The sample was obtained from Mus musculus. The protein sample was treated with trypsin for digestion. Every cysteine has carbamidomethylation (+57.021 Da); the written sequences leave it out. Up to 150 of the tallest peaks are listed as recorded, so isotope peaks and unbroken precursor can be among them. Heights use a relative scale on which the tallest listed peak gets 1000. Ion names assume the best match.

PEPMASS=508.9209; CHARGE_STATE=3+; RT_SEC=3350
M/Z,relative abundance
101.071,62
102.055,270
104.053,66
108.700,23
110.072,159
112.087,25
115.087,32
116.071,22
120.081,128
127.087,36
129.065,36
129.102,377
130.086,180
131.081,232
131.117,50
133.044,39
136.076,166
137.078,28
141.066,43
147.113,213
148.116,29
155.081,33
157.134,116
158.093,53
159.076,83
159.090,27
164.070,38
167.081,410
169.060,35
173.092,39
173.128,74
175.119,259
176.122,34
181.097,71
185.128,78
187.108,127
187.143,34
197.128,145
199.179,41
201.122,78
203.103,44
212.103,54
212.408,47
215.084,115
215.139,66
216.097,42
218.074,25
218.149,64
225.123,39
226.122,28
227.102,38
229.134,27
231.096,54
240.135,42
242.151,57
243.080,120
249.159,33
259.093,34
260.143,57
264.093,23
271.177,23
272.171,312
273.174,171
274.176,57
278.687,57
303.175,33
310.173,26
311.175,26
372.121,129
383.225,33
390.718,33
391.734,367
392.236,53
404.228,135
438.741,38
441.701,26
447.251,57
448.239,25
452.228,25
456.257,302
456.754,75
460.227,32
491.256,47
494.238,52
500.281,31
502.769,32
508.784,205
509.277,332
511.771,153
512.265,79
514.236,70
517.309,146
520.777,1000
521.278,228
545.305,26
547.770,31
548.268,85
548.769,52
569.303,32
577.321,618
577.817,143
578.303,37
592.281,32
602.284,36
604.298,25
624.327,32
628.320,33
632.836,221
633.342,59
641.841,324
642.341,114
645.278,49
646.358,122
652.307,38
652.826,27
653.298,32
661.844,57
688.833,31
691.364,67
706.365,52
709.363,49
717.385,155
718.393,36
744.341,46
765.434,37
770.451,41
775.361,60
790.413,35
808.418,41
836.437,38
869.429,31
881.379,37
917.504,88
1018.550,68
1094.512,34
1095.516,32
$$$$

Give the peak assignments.
101.071 [imm(Q)] | 102.055 [imm(E)] | 104.053 [imm(M)] | 112.087 [imm(R-17)] | 158.093 [y1-17] | 175.119 [y1] | 176.122 [y1 13C] | 215.084 [a2] | 227.102 [internal EP] | 231.096 [internal EE-28] | 243.080 [b2] | 259.093 [internal EE] | 272.171 [y2] | 278.687 [y4^2] | 372.121 [b3] | 383.225 [y6-17^2] | 391.734 [y6^2] | 392.236 [y6^2 13C] | 447.251 [y7-18^2] | 456.257 [y7^2] | 511.771 [y8-18^2] | 512.265 [y8-17^2] | 520.777 [y8^2] | 521.278 [y8^2 13C] | 577.321 [y9^2] | 632.836 [y10-18^2] | 633.342 [y10-18^2 13C] | 641.841 [y10^2] | 642.341 [y10^2 13C] | 765.434 [y6-17]

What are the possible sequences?
1. (-17.03)-QMEIEEPERKPR, probability 0.99
Probable co-eluting peptide: LAQGHTTVAELTQR/3 at m/z 508.94, with 185.128 [b2] | 303.175 [y2] | 404.228 [y3] | 517.309 [y4] | 709.363 [b7] | 717.385 [y6] | 917.504 [y8] | 1018.550 [y9]